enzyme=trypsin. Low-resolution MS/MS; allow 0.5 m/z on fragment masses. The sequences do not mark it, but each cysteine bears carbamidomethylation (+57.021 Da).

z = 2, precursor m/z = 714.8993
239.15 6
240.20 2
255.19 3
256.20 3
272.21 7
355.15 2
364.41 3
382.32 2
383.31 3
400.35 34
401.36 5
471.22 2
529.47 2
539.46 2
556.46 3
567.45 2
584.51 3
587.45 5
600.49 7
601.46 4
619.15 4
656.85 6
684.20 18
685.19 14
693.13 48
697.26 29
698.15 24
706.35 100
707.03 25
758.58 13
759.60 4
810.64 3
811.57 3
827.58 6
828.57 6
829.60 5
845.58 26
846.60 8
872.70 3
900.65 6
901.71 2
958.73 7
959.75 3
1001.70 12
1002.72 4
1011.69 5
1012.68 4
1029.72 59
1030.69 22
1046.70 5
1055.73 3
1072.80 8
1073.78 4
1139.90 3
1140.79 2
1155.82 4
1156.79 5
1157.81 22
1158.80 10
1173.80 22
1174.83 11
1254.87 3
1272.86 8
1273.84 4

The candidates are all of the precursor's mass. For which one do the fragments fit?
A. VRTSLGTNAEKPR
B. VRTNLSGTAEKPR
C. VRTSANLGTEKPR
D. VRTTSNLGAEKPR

Candidate B: VRTNLSGTAEKPR.

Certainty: confident, 99%
Identified fragments: 272.21 is y2; 382.32 is y3-18; 383.31 is y3-17; 400.35 is y3; 401.36 is y3 M+1; 529.47 is y4; 556.46 is a5; 567.45 is b5-17; 584.51 is b5; 587.45 is y11(2+); 600.49 is y5; 706.35 is p-18(2+); 758.58 is y7; 759.60 is y7 M+1; 811.57 is b8-18; 827.58 is y8-18; 828.57 is y8-17; 829.60 is b8; 845.58 is y8; 846.60 is y8 M+1; 872.70 is a9; 900.65 is b9; 901.71 is b9 M+1; 958.73 is y9; 959.75 is y9 M+1; 1001.70 is a10; 1011.69 is b10-18; 1029.72 is b10; 1030.69 is b10 M+1; 1055.73 is y10-17; 1072.80 is y10; 1073.78 is y10 M+1; 1139.90 is b11-18; 1155.82 is y11-18; 1156.79 is y11-17; 1157.81 is b11; 1158.80 is b11 M+1; 1173.80 is y11; 1174.83 is y11 M+1; 1254.87 is b12